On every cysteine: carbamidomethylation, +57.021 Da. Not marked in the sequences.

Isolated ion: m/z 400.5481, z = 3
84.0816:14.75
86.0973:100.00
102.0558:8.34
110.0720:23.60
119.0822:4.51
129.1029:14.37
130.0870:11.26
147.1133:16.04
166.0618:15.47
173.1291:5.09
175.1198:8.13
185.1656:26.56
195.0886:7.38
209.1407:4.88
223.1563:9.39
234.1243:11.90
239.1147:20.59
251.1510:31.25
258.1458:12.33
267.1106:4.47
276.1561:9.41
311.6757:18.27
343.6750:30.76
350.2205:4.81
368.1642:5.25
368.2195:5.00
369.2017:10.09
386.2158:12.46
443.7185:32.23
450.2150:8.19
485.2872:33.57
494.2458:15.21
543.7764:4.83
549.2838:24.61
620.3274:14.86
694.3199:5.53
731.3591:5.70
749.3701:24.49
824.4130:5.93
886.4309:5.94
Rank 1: LVTHEGSTVEK
Certainty: 99%
Could also be: nothing close
Mods: none | Elemental formula: C51H86N14O19 | Precursor mass error: +2.6 ppm | Backbone bonds with an ion: 7 of 10 | Neutral mass: 1198.622 Da
Identified fragments:
84.0816,immonium K-NH3
86.0973,immonium L/I
102.0558,immonium E
110.0720,immonium H
129.1029,y1-H2O
130.0870,y1-NH3
147.1133,y1
185.1656,a2
239.1147,internal-TH
258.1458,y2-H2O
267.1106,internal-HE
276.1561,y2
443.7185,y8(2+)
494.2458,y9(2+)
543.7764,y10(2+)
620.3274,y6
731.3591,y7-H2O
749.3701,y7
886.4309,y8

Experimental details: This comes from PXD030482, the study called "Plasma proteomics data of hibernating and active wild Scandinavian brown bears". Species of origin: Ursus arctos arctos. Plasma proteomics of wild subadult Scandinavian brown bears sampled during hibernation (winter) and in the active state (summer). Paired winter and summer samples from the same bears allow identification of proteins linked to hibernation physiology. Experimental condition: material: blood plasma (EDTA); extract: 50K MWCO filter permeate. Digestion of the proteins employed trypsin. The peptide ions were fragmented by HCD; the mass spectrometer was Q Exactive HF.